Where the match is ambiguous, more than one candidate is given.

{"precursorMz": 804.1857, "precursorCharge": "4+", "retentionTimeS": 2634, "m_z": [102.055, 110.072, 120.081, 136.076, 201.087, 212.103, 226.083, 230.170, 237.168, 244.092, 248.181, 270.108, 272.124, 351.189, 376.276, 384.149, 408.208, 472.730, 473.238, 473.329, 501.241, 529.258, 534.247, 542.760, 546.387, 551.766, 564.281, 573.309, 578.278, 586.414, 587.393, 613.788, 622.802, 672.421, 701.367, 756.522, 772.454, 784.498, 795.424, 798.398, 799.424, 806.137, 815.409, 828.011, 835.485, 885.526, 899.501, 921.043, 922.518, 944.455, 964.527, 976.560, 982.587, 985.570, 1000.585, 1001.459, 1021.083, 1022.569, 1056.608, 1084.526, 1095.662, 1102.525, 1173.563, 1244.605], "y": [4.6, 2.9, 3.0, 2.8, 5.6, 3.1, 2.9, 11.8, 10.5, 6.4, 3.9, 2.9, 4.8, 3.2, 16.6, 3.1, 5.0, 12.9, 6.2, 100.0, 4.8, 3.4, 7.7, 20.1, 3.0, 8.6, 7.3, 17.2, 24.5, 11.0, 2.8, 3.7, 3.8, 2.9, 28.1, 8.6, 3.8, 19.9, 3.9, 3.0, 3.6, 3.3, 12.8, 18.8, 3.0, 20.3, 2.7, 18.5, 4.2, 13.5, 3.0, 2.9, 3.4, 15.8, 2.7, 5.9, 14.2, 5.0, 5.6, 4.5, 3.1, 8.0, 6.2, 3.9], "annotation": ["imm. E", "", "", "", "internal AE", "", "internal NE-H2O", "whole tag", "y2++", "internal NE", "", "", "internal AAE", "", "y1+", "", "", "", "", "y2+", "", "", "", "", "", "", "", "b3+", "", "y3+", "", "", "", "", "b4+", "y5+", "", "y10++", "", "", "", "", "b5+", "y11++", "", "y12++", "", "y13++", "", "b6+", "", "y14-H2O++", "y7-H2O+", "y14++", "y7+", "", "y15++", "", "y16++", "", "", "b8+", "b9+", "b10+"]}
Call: [TMT6plex]-DEVQNEGTAAEADSPLK[TMT6plex]EDGLLPK[TMT6plex] 0.99
Modified residues: a TMT 6/10/11-plex tag on the N-terminus, a TMT 6/10/11-plex tag on K17 and a TMT 6/10/11-plex tag on K24 | Theoretical neutral mass: 3212.7021 Da | Error: +3.6 ppm | Backbone bonds with an ion: 16 of 23 | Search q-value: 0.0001 | Precursor neutral mass: 3212.714 Da

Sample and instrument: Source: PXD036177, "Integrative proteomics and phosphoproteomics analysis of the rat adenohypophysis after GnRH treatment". The sample comes from Rattus norvegicus. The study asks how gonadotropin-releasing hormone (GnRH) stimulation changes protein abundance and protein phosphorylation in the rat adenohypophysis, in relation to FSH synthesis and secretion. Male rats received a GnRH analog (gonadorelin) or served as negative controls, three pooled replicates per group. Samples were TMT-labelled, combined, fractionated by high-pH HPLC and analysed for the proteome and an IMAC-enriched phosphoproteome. Recorded for this sample: material: adenohypophysis; multiplexed conditions: negative control and GnRH (gonadorelin) treated. Protein digestion was performed with trypsin. Fragmentation: HCD; instrument: Q Exactive HF.